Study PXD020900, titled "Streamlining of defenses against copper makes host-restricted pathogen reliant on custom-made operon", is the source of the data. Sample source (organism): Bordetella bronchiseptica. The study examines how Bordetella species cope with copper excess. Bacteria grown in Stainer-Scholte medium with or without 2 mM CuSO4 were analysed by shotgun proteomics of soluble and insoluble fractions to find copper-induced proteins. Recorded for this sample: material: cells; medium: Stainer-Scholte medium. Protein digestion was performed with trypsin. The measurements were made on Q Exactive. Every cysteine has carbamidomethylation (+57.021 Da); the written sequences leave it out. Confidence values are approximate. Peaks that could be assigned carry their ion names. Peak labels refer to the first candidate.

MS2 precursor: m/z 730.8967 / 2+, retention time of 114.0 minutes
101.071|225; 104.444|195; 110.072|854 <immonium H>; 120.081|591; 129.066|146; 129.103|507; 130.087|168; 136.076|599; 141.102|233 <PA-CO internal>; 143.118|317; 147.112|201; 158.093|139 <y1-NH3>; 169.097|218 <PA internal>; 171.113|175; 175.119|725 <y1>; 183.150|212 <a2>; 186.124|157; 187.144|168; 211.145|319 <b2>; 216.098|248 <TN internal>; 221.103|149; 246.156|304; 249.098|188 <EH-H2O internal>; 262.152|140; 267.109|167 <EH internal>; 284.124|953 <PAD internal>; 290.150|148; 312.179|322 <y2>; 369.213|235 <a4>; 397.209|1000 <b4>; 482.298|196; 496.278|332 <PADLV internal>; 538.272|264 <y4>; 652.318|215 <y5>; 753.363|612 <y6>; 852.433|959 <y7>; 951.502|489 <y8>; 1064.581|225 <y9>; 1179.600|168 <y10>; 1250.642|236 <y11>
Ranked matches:
- LPADLVVTNPEHR (confidence 99%)
Modified residues: none
Formula: C64H105N19O20
Calculated mass: 1459.7783 Da
Bond coverage: 10 of 12
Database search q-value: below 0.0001
Protein: Periplasmic nitrate reductase (napA, Q7WIQ1)
Position in protein: 428-440
Species: Bordetella bronchiseptica